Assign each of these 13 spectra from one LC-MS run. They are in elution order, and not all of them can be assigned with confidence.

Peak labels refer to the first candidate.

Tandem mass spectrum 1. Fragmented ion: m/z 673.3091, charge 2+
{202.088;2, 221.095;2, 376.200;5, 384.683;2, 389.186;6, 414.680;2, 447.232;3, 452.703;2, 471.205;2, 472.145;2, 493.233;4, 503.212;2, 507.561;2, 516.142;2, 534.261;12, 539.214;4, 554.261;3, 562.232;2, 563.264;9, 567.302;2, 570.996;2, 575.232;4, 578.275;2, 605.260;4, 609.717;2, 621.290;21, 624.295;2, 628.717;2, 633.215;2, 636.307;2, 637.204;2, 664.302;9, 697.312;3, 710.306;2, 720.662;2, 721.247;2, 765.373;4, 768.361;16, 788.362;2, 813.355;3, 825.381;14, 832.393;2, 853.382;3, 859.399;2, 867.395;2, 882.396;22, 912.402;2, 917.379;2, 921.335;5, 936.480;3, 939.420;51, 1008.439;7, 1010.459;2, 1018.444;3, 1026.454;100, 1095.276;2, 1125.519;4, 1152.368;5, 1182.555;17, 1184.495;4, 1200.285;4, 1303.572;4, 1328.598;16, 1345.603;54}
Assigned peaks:
b2	221.10
y3	376.20
y7^2+	384.68
b4-H2O	389.19
y4	447.23
y5	534.26
y12-H2O^2+	554.26
y12^2+	563.26
y6	621.29
precursor-H2O^2+	664.30
y7	768.36
y8	825.38
y9	882.40
y10	939.42
y11-H2O	1008.44
y11	1026.45
y12	1125.52
y13	1182.56
precursor	1345.60
First choice: YGVSGGGFSSASNR
Reliability: 99%
Other possibilities: none

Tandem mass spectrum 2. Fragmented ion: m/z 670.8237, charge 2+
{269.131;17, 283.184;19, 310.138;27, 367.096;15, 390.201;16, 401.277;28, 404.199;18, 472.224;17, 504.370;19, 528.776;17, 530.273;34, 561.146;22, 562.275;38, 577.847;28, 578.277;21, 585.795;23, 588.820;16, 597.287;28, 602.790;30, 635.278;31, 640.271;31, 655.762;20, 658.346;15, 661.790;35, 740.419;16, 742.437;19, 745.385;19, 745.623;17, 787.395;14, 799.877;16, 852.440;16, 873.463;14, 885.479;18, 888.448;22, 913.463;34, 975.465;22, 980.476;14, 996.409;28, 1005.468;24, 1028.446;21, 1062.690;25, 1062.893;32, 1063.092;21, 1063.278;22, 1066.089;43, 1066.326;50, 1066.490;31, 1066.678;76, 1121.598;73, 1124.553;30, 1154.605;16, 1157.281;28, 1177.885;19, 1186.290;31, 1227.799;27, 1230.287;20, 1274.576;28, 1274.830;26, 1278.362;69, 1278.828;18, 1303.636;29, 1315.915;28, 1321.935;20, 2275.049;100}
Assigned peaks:
y10^2+	597.29
y5	658.35
y6	787.40
y8	975.47
First choice: FAFSTEKEPER
Reliability: 90%
Other possibilities: none

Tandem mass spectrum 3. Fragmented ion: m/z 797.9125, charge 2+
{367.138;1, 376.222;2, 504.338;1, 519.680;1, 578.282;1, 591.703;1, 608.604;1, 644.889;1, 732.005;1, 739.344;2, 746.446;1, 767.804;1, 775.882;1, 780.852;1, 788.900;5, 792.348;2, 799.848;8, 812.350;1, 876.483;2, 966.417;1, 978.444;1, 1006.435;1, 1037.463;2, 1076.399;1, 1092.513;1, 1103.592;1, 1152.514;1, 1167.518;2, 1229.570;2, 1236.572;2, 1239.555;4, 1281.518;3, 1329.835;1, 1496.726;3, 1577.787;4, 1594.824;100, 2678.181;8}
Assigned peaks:
y3	376.22
y6	746.45
precursor-H2O^2+	788.90
b8	978.44
y9	1103.59
precursor	1594.82
First choice: SEFKDIEEIKTQK
Reliability: 90%
Other possibilities: none

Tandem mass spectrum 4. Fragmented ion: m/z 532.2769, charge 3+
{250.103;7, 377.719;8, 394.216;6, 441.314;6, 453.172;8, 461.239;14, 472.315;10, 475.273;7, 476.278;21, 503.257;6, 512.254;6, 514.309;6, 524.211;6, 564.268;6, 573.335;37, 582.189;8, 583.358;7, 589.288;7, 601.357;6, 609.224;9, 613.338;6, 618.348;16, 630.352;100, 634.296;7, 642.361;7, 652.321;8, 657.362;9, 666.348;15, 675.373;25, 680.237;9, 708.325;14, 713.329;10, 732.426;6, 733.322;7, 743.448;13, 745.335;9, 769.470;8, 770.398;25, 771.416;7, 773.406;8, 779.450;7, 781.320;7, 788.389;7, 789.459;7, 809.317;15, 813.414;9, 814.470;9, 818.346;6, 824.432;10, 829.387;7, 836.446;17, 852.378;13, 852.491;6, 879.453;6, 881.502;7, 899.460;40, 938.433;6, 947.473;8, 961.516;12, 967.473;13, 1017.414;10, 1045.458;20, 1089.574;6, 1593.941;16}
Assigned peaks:
y4	476.28
y5	573.34
y6-NH3	613.34
y6	630.35
b5-H2O	634.30
b5	652.32
y7	743.45
b7-CH4SO	788.39
y8	814.47
b7	852.38
b8-H2O	947.47
First choice: FKQM[+15.9949]TEAIGPSTIR
Reliability: 90%
Other possibilities: none

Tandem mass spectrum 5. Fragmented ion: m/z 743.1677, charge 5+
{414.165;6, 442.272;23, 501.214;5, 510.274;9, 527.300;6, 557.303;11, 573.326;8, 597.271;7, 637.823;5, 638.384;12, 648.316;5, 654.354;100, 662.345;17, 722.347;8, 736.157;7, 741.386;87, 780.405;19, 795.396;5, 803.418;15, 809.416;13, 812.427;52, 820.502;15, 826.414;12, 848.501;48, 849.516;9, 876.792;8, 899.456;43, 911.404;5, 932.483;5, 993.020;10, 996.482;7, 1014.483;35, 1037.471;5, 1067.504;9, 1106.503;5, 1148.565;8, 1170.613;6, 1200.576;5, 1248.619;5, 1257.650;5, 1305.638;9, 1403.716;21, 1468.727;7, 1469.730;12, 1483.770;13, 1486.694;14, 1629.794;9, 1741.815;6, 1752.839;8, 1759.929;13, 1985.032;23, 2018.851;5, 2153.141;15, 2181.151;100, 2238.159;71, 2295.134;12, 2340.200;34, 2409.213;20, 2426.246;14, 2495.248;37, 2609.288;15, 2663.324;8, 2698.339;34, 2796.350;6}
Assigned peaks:
y4	442.27
b5	510.27
y5	557.30
b11^2+	573.33
b6	638.38
y6	654.35
b18^3+	662.35
y7	741.39
b22^3+	780.41
y8-NH3	795.40
b23^3+	809.42
y8	812.43
b8	848.50
y9	899.46
b18^2+	993.02
y10-H2O	996.48
y10	1014.48
y11-H2O	1067.50
b24-NH3^2+	1248.62
b12-NH3	1257.65
b25-NH3^2+	1305.64
b13	1403.72
b18	1985.03
a20	2153.14
b20	2181.15
b21	2238.16
b23-NH3	2409.21
b23	2426.25
b24-H2O	2495.25
b25-H2O	2609.29
b26	2698.34
b27-NH3	2796.35
First choice: GRPQAKPIPEAEEAQRPEPVGTSSNADSASPDLGPR
Reliability: 90%
Other possibilities: none

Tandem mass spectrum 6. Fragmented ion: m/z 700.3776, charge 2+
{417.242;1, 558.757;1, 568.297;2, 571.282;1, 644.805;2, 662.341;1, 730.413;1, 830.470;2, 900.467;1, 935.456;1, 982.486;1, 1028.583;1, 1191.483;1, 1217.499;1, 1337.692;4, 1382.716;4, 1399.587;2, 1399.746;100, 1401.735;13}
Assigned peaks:
y3	417.24
b5	571.28
y6	730.41
precursor	1399.75
First choice: VREGEVALEELR
Reliability: 90%
Other possibilities: none

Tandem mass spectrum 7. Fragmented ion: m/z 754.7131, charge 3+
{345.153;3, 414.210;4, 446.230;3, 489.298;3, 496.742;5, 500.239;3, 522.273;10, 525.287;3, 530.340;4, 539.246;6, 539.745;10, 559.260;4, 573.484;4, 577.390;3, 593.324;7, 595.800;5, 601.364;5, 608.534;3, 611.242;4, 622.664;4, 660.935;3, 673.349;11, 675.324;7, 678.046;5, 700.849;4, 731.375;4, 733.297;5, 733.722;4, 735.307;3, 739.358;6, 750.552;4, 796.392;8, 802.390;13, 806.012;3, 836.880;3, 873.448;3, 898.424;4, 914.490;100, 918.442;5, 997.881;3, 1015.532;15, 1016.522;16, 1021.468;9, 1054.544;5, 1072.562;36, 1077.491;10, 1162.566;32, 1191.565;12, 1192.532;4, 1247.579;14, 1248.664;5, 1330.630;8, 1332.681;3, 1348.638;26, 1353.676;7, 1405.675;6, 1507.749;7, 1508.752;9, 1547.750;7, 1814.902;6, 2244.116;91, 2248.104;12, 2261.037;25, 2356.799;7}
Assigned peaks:
b10^2+	539.25
y11^2+	593.32
y5	601.36
b6	673.35
b7	802.39
y8	914.49
y9	1015.53
y10-H2O	1054.54
y10	1072.56
b10	1077.49
b12	1247.58
b13-H2O	1330.63
b13	1348.64
y17-NH3	1814.90
First choice: SSQKELEAM[+15.9949]GLGTPSEAIEIR
Reliability: 90%
Other possibilities: none

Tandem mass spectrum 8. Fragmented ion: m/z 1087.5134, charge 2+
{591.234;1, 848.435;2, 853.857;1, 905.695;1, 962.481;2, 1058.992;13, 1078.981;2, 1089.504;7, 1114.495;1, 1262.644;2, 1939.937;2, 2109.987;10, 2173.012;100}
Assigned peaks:
precursor-NH3^2+	1078.98
y11	1262.64
y18	1939.94
First choice: SFM[+15.9949]ESGGTVLSTNWSDVGKR
Reliability: 60%
Other possibilities: none

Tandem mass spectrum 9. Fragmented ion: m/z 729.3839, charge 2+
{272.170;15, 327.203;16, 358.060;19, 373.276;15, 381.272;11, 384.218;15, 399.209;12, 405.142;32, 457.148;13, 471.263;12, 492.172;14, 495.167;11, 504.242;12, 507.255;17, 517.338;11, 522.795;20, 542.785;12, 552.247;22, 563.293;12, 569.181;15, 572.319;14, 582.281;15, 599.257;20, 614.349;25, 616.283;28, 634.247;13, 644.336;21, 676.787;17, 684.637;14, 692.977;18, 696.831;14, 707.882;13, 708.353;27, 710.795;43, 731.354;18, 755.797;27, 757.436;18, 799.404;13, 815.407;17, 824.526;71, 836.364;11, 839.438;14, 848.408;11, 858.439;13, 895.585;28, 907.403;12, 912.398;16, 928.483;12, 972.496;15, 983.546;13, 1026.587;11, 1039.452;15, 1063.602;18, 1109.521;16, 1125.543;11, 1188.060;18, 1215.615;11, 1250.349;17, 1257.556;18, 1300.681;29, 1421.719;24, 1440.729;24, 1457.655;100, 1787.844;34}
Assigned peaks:
y3	373.28
y5	517.34
b6	634.25
y8	824.53
First choice: ASM[+15.9949]QEAPPLGSLLK
Reliability: 60%
Other possibilities: none

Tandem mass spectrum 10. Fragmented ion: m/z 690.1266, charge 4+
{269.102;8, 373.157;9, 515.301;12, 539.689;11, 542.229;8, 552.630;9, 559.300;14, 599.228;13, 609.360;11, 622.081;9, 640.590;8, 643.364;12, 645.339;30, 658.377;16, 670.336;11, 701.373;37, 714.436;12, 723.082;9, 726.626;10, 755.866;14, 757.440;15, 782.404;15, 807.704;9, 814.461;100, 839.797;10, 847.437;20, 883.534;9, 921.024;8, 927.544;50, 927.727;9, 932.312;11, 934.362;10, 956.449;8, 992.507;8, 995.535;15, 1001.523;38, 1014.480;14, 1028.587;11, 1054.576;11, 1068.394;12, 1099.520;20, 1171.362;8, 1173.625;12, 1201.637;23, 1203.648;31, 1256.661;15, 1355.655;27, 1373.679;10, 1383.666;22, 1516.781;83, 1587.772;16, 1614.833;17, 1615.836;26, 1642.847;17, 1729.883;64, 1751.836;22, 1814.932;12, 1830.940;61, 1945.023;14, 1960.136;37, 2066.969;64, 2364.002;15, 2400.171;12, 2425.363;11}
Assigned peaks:
y6	643.36
b6	658.38
y13^2+	701.37
b7	757.44
b8	814.46
b9	927.54
y19-NH3^2+	992.51
y9	1001.52
b10	1028.59
y11	1201.64
y24-H2O^2+	1256.66
y14	1516.78
y15	1615.84
y16	1729.88
y17	1830.94
y23-NH3	2400.17
First choice: VKISTEVGITNVDLSTVDKDQSIAPK
Reliability: 90%
Other possibilities: none

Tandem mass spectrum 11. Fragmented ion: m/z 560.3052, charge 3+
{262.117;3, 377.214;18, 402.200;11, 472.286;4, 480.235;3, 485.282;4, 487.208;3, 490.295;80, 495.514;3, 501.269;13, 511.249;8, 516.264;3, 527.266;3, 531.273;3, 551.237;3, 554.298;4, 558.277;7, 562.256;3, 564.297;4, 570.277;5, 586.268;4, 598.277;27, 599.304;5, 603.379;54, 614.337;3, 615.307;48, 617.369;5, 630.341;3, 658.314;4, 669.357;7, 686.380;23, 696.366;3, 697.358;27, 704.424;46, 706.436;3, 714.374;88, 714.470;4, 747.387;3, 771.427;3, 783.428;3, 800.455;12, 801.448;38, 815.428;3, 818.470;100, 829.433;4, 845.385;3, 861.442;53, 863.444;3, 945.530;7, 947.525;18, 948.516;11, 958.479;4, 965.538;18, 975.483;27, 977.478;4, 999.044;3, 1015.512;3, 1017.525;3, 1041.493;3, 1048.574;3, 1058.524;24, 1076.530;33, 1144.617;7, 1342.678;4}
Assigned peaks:
int FN	262.12
y3	377.21
b4	402.20
y4-H2O	472.29
y4	490.30
b5	501.27
precursor-H2O^3+	554.30
b6-NH3	598.28
y5	603.38
b6	615.31
a7	686.38
b7-H2O	696.37
y6	704.42
b7	714.37
y7-H2O	800.46
y7-NH3	801.45
y7	818.47
b8	861.44
y8-H2O	947.53
y8-NH3	948.52
y8	965.54
b9	975.48
b10-H2O	1058.52
b10	1076.53
First choice: KGTDVNVFNTILTTR
Reliability: 99%
Other possibilities: none

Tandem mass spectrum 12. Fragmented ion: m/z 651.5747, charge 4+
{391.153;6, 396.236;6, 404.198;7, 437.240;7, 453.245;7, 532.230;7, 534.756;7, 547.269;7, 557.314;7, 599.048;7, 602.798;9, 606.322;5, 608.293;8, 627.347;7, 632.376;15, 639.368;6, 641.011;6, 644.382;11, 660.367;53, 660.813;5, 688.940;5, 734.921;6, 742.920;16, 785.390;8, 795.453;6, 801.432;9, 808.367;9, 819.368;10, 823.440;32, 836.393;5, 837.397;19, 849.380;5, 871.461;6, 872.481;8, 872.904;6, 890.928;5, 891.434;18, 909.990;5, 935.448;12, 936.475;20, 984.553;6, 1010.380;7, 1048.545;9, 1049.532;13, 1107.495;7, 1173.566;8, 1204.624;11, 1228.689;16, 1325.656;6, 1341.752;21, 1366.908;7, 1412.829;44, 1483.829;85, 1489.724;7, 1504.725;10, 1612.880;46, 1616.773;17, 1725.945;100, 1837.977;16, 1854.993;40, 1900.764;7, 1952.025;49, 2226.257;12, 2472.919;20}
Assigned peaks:
a6	632.38
b6	660.37
y7-NH3	819.37
b7	823.44
y7	836.39
y8-CH4SO	871.46
y16^2+	890.93
y8	935.45
y9	1048.55
y11	1204.62
y14	1504.73
y15-NH3	1616.77
First choice: KDGVFLYFEDNAGVIVNNKGEM[+15.9949]K
Reliability: 90%
Other possibilities: none

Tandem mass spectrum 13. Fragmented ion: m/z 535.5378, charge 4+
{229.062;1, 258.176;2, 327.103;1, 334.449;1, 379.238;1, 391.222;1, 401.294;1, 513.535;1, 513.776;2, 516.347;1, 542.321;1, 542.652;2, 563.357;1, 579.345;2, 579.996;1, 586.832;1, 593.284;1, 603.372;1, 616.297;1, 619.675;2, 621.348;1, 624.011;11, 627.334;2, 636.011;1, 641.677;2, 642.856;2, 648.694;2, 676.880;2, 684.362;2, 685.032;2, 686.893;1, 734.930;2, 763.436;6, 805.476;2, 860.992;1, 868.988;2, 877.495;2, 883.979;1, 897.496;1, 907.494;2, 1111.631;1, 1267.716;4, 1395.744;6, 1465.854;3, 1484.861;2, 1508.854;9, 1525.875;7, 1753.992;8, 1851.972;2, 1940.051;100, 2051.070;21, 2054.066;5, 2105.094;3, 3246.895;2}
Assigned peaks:
y4^2+	258.18
y6^2+	379.24
y9^3+	391.22
y13^3+	542.32
y13^3+ isotope	542.65
b11^2+	627.33
y12^2+	763.44
y14-NH3^2+	868.99
y14^2+	877.50
y10-NH3	1267.72
y12-NH3	1508.85
y12	1525.88
y14	1753.99
y15-NH3	1851.97
y16	1940.05
y17-NH3	2051.07
First choice: AQADEVLQLREELEALRR
Reliability: 90%
Other possibilities: none

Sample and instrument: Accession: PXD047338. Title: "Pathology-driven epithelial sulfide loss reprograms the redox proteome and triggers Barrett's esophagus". In terms of species, the sample is from Homo sapiens. The sample: material: esophageal biopsy. The protein sample was treated with trypsin for digestion. Mass spectrometer: timsTOF Pro 2.